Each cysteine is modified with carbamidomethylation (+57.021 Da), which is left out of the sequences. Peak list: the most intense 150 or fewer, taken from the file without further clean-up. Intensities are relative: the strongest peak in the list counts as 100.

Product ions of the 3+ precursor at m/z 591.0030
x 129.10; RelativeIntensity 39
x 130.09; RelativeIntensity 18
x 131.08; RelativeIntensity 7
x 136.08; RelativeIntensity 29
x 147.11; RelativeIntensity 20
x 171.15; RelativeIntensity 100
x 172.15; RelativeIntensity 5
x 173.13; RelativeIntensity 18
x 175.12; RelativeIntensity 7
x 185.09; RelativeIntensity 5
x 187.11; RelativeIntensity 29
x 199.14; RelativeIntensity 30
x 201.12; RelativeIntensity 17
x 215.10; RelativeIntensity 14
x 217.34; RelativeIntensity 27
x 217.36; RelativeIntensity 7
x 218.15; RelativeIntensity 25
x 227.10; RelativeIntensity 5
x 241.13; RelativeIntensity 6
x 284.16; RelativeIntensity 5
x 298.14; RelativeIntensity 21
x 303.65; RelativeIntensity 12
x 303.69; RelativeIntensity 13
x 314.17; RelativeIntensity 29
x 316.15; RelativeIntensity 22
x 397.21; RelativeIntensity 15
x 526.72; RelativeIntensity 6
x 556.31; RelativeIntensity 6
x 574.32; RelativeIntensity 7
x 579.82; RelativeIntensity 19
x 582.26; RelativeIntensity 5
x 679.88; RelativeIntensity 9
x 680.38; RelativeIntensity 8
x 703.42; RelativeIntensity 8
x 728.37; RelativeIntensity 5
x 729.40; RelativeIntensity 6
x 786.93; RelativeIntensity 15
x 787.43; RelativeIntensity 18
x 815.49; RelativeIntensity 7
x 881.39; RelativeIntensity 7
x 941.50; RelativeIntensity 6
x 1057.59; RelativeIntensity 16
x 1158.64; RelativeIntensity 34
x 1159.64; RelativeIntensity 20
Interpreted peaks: 147.11 [y1 +K], 218.15 [y2 +A], 574.32 [y5 +QEV], 815.49 [y7 +LK], 1057.59 [y9 +NQ], 1158.64 [y10 +T], 579.82 [y10^2+], 679.88 [y12^2+ +TV], 786.93 [y14^2+ +DV], 199.14 [b2 +VV], 314.17 [b3 +D], 129.10 [y1-H2O], 130.09 [y1-NH3], 201.12 [y2-NH3], 556.31 [y5-H2O], 171.15 [a2], 187.11 [int(VD-CO)], 215.10 [int(VD)], 298.14 [int(DVT-H2O)], 316.15 [int(DVT)], 172.15 [a2 iso1], 680.38 [y12^2+ iso1], 787.43 [y14^2+ iso1], 1159.64 [y10 iso1]
Possible identities:
- VVDVTVTNQLKQEVAK - 99%
Modified residues: none
Explained intensity: 73%
Bonds covered: 9 of 15
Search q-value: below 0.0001
Precursor neutral mass: 1769.987 Da

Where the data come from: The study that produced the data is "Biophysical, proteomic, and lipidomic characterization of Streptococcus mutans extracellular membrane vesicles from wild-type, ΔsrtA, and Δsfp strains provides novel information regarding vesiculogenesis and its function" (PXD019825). Taxon: Streptococcus mutans serotype C. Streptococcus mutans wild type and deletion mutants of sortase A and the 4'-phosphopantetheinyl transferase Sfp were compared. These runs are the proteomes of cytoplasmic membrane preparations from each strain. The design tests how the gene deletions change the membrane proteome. The sample: material: cytoplasmic membrane; medium: Terleckyj defined medium; genotype: wild type. The digestion used trypsin. Source instrument: Q Exactive HF.